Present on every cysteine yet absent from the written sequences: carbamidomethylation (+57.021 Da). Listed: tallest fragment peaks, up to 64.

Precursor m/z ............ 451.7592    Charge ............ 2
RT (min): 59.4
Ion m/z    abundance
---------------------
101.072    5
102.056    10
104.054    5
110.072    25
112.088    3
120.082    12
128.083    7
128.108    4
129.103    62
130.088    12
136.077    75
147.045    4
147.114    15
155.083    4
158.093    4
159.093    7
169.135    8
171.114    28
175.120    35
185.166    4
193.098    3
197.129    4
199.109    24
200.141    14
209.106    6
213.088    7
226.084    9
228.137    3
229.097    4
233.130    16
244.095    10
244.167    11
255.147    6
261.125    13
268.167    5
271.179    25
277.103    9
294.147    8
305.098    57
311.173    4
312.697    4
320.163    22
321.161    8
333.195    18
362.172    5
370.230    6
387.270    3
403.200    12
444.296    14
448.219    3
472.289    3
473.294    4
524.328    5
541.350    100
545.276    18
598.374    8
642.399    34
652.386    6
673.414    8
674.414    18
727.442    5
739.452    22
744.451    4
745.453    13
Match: YPTPGLVR
Conf.: 0.99
Precursor mass error: +1.9 ppm; Explained intensity: 41%; Bonds covered: 6 of 7; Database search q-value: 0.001; Measured neutral mass: 901.504 Da; Residues whose order the peaks leave open: L6-V7
Matched peaks:
- 175.120: y1
- 387.270: y3
- 444.296: y4
- 541.350: y5
- 271.179: y5^2
- 642.399: y6
- 739.452: y7
- 370.230: y7^2
- 261.125: b2
- 362.172: b3
- 158.093: y1-NH3
- 524.328: y5-NH3
- 312.697: y6-H2O^2
- 233.130: a2
- 268.167: internal-PGL
- 112.088: immonium R-NH3
- 136.077: immonium Y

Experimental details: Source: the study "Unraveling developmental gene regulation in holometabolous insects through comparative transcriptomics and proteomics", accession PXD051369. Sample from Bombyx mori. Sample conditions: material: whole animal; time: egg, freshly laid (white); stage: egg. Peptides were produced with trypsin as the protease. The instrument was Orbitrap Exploris 480, and the fragmentation method was HCD.